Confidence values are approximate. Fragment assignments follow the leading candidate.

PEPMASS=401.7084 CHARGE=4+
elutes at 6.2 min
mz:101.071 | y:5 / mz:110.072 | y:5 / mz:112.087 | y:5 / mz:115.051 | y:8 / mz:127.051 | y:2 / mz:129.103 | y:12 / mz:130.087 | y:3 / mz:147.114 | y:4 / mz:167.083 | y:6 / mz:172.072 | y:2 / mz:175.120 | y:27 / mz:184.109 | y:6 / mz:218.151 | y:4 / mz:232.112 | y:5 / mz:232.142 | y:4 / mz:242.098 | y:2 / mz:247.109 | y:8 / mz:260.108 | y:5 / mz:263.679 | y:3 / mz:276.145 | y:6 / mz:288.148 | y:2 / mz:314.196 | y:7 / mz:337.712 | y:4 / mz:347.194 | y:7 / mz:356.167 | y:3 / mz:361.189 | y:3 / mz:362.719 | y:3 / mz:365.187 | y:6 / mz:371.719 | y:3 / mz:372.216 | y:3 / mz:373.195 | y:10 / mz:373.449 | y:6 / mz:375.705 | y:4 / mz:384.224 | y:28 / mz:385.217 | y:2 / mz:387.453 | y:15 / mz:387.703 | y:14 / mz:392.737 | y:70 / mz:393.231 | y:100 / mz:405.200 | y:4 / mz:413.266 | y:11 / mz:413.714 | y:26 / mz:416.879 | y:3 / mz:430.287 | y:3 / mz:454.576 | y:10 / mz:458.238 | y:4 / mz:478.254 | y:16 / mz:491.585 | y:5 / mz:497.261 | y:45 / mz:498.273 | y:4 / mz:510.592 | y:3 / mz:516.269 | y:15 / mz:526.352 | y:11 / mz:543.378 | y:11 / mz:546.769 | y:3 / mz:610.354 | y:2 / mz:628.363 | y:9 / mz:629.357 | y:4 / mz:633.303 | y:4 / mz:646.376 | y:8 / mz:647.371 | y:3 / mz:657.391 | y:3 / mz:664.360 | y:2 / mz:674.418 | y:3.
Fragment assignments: imm H 110.072 | imm R-NH3 112.087 | b2 115.051 | b3 172.072 | y1 175.120 | y2 232.142 | y7+++ 276.145 | y3 361.189 | y6++ 365.187 | y13++++ 373.195 | y13++++ iso1 373.449 | y14++++ 387.453 | y14++++ iso1 387.703 | y7-NH3++ 405.200 | y7++ 413.714 | y10+++ 416.879 | y11+++ 454.576 | y12+++ 478.254 | y13+++ 497.261 | y14+++ 516.269 | y9++ 546.769
Proposed peptides:
- GGGALREHPPRDEGR | 99%
Elemental formula: C65H106N26O22
Monoisotopic mass: 1602.7975 Da
Precursor mass error: +4.4 ppm
Bonds covered: 11 of 14
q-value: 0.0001
Order not fixed by the main ion series: E7-H8, P10-D12

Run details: The sample under study is from Acididesulfobacillus acetoxydans. Sample conditions: strain: DSM 29876; material: cells; medium: anoxic basal medium with glycerol and yeast extract; time: mid-exponential phase; treatment: sulfate as electron acceptor (20 mM sulfate). Protease for the digest: trypsin. Mass spectrometer: Orbitrap Exploris 480. Fragmentation method: HCD.